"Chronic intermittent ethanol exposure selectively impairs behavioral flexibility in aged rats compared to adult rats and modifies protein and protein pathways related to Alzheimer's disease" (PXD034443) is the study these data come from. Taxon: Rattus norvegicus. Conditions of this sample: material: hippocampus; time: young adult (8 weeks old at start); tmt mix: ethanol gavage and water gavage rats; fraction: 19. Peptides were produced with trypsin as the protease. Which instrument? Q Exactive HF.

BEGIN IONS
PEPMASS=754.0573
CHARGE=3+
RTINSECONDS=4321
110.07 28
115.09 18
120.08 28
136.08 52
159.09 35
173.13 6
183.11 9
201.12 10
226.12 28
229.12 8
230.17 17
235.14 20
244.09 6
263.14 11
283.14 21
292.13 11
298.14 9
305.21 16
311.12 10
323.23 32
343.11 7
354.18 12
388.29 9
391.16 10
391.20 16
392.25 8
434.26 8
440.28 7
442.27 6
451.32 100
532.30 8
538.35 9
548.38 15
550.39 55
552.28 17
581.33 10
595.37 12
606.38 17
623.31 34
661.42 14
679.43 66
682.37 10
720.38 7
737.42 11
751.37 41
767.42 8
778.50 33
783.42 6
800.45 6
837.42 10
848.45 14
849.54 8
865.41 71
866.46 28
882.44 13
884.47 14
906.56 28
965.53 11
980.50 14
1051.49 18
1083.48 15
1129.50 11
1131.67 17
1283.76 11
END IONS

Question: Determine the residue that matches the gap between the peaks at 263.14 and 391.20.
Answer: The residue mass of glutamine (Q) is 128.06, which matches the gap of 128.06.

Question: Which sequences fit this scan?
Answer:
* VYQFDQSFNPQGAVEVK(tmtpro) 0.99

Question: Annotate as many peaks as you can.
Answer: y1 451.32, y2 550.39, y3 679.43, y4 778.50, y5 849.54, y6 906.56, y8 1131.67, b2 263.14, b3 391.20, b9 1129.50, y3-18 661.42, a2 235.14, int. PQG 283.14, int. PQGA 354.18, int. QFD 391.16, Imm-F 120.08, Imm-Y 136.08, tag ion 305.21

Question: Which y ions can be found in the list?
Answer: y1, y2, y3, y4, y5, y6 and y8.

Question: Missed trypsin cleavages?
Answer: None present.

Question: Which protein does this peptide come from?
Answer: Leucine-rich repeat-containing protein 7 (Lrrc7, P70587), residues 1027 to 1043; it is shared, with other genes numbering 4.

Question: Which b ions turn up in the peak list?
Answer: b2, b3 and b9.